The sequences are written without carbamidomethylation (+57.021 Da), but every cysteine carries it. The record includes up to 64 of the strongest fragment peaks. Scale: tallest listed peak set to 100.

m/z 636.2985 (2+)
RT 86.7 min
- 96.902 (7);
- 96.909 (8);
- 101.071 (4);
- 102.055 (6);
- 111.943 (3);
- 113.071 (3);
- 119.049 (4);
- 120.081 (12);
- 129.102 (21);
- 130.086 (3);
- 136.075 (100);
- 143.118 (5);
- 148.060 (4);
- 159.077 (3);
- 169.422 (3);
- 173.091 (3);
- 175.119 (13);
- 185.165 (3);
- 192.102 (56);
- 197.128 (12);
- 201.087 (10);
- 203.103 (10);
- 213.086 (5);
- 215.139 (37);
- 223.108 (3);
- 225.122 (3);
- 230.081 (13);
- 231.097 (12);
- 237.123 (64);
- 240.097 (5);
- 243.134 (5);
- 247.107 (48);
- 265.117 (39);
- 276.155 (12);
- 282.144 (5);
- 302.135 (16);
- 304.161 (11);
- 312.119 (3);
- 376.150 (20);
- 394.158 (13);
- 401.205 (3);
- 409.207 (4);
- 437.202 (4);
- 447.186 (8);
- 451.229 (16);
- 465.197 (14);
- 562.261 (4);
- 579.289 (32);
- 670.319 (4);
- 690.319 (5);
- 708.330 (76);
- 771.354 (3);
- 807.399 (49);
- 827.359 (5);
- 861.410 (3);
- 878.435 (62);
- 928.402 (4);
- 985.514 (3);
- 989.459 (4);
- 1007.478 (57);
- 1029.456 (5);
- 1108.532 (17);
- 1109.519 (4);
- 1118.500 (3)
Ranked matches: {"YTEAVEQFRE": 0.99}
PTMs: none
Formula: C56H82N14O20
Theoretical neutral mass: 1270.5830 Da
Intensity explained: 74%
Observed mass: 1270.582 Da
Specificity: one end was not made by the enzyme
Residues whose order the peaks leave open: none
Explained peaks: {"immonium Y": 136.075, "y5": 708.330, "a2": 237.123, "y7": 878.435, "y8": 1007.478, "y6": 807.399, "b2-H2O": 247.107, "b2": 265.117, "y4": 579.289, "b3-H2O": 376.150, "y9": 1108.532, "int(TEA)": 302.135, "y3": 451.229, "b4": 465.197, "b3": 394.158, "immonium F": 120.081, "int(TE)": 231.097, "y2": 304.161, "int(TE-CO)": 203.103, "int(EA)": 201.087, "b4-H2O": 447.186, "immonium E": 102.055, "int(TE-H2O)": 213.086, "y5-H2O": 690.319, "y8-H2O": 989.459, "y4-NH3": 562.261, "immonium Q": 101.071, "a4": 437.202, "y1": 148.060, "int(EA-CO)": 173.091, "y7-NH3": 861.410, "int(TEAV)": 401.205}

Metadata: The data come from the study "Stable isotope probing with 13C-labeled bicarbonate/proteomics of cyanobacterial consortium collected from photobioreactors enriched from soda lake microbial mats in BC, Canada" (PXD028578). Sample species: Phormidium sp. OSCR. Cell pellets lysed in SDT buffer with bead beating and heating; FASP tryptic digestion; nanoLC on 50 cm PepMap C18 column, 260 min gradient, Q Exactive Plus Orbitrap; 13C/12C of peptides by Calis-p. Recorded for this sample: material: cell pellet; treatment: 13C-bicarbonate (2% 13C); setting: stirred photobioreactor, 16:8 h light:dark. Proteins were subjected to digestion with trypsin. The experiment used HCD for fragmentation.